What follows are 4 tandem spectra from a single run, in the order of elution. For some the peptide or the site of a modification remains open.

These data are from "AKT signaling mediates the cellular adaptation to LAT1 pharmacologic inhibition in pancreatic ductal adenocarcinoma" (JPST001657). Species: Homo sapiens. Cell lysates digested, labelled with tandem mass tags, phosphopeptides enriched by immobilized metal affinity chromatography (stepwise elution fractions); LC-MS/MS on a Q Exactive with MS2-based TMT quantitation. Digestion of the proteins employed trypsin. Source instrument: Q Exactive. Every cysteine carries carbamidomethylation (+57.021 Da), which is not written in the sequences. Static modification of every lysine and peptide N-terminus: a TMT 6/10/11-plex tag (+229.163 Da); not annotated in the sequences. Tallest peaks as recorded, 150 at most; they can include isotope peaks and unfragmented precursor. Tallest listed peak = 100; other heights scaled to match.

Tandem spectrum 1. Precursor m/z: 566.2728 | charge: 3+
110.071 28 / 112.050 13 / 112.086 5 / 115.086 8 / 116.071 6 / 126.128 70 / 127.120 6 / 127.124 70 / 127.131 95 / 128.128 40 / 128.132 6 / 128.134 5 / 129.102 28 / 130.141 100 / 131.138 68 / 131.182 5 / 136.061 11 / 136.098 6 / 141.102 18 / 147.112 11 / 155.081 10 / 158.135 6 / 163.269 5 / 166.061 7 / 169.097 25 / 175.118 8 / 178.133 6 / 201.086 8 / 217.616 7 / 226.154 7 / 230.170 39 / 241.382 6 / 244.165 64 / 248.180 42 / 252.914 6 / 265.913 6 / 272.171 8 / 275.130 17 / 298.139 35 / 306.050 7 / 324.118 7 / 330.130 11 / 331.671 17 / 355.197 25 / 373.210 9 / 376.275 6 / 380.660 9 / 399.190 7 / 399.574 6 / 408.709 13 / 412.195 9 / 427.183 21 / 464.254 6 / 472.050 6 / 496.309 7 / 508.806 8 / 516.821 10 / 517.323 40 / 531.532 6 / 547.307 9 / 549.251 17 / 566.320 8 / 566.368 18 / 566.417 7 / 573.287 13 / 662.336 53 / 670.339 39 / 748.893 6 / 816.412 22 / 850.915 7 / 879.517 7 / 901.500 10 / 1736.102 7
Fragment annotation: -
Interpretation: none found

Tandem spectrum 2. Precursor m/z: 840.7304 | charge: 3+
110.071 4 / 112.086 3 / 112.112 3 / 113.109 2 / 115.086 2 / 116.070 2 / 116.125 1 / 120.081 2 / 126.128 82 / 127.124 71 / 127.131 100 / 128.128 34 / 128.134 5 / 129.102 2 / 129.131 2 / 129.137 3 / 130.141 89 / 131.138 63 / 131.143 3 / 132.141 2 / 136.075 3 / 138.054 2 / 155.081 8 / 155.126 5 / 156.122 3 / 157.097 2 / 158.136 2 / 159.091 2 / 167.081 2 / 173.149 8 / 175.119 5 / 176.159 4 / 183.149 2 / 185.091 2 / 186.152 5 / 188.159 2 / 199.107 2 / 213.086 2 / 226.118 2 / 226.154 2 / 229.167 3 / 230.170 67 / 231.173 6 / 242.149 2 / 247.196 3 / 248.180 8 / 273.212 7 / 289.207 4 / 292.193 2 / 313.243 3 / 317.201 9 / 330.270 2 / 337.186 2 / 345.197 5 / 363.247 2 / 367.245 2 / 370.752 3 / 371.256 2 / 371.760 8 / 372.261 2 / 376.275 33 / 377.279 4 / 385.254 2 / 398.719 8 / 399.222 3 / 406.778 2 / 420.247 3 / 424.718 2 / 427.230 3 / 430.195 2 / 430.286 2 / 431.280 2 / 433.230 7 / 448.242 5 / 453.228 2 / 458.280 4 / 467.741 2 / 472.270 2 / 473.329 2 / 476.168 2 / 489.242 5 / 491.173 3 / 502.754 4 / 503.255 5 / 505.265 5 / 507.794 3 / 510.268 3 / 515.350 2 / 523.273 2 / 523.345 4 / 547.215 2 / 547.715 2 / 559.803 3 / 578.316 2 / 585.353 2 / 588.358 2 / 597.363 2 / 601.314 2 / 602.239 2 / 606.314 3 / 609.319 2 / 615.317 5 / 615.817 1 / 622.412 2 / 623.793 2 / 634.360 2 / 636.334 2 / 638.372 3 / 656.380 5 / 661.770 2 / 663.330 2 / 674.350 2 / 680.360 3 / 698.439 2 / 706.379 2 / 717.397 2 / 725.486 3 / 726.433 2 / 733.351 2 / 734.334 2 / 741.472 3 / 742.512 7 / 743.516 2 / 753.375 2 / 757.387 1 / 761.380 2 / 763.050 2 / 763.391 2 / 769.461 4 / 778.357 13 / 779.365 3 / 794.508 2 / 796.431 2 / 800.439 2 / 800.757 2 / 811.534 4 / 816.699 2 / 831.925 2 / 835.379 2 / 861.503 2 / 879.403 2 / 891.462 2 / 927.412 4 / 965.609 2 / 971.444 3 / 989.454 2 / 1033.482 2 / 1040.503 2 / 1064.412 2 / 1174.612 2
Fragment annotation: -
Interpretation: not identified

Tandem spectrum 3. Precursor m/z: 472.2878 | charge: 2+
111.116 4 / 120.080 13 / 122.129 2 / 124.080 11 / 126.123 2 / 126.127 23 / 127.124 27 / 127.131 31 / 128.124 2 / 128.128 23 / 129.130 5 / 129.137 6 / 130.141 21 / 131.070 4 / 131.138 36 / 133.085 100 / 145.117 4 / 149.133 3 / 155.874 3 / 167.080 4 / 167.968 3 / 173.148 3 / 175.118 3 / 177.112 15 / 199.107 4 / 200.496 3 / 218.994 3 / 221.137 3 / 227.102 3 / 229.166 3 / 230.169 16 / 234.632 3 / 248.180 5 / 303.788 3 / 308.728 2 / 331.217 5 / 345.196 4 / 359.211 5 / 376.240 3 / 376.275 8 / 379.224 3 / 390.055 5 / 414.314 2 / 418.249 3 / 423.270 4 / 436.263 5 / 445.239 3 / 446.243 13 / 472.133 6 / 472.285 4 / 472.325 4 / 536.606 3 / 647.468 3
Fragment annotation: -
Interpretation: no confident match

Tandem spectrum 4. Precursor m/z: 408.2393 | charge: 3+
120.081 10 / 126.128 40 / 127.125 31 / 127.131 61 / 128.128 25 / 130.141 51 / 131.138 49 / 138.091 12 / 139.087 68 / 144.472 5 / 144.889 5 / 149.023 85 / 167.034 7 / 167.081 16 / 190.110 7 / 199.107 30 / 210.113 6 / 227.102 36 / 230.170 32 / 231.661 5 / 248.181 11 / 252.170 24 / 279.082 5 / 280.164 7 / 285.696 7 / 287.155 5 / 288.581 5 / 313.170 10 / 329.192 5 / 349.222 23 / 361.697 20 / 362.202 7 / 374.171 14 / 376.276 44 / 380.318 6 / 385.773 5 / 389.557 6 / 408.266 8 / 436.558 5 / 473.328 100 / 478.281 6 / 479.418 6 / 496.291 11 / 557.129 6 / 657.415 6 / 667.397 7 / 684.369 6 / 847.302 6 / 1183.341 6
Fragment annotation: -
Interpretation: no peptide assigned